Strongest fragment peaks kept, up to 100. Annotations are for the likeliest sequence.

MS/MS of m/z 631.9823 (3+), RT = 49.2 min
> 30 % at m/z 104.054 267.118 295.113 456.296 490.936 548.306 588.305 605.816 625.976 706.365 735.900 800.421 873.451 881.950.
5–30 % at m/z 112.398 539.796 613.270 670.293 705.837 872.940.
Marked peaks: y4 456.296 | y10^2 605.816 | y12^2 +FI 735.900 | y12^3 490.936 | y13^2 +E 800.421 | y14^2 +Y 881.950 | y14^3 588.305 | b2 +MY 295.113 | b9^2 613.270 | b10^2 +N 670.293 | y14-H2O^2 872.940 | y14-NH3^2 873.451 | a2 267.118 | p-H2O^3 625.976 | imm(M) 104.054
Peptide call: MYEFIDKLFNVALPR plus a calcium ion in place of two protons (+37.947 Da), site not determined 0.90

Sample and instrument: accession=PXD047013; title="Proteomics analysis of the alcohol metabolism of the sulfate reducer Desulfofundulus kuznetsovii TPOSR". Sampled organism(s): Desulfofundulus sp. TPOSR. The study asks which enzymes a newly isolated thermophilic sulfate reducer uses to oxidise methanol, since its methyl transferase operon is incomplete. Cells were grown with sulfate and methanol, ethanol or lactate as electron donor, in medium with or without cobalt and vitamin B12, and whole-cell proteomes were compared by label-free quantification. Digestion enzyme: trypsin. The mass spectrometer used was Orbitrap Exploris 480, with HCD as the fragmentation method.